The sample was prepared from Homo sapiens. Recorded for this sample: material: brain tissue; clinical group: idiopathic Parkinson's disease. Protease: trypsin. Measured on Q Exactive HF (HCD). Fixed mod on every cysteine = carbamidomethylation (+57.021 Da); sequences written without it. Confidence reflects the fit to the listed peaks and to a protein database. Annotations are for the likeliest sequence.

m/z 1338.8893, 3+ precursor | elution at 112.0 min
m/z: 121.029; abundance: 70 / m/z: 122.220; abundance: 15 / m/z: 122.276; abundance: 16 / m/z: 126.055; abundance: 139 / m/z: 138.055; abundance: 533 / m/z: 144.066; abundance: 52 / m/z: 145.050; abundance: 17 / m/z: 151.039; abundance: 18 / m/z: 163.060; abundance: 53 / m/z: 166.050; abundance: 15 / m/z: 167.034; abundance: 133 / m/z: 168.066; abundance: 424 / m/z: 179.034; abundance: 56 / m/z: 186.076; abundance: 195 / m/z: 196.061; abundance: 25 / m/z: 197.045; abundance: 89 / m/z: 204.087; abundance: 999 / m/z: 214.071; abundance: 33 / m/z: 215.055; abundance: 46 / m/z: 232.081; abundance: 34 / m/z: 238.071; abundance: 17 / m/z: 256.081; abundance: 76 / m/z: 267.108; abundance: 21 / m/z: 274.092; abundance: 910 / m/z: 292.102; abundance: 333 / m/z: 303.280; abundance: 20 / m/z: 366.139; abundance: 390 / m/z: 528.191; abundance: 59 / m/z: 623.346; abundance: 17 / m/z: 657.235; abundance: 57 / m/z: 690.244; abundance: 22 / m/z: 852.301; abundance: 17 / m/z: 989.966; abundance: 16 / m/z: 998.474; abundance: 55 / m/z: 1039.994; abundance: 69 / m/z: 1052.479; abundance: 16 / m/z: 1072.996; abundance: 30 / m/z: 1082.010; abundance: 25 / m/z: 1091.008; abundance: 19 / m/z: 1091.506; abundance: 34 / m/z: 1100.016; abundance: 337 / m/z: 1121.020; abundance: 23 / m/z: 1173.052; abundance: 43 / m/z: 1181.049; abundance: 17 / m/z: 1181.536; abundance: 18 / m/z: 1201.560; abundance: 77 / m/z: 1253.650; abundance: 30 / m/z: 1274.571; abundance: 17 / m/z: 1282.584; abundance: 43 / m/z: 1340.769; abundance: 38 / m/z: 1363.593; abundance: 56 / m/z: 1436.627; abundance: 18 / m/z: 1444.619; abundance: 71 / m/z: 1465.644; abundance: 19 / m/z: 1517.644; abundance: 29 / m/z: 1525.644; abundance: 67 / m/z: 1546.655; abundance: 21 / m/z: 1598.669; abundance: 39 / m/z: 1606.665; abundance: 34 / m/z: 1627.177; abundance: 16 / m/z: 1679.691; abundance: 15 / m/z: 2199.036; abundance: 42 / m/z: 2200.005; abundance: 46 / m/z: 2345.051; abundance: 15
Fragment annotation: nothing assigned
Best candidate: none found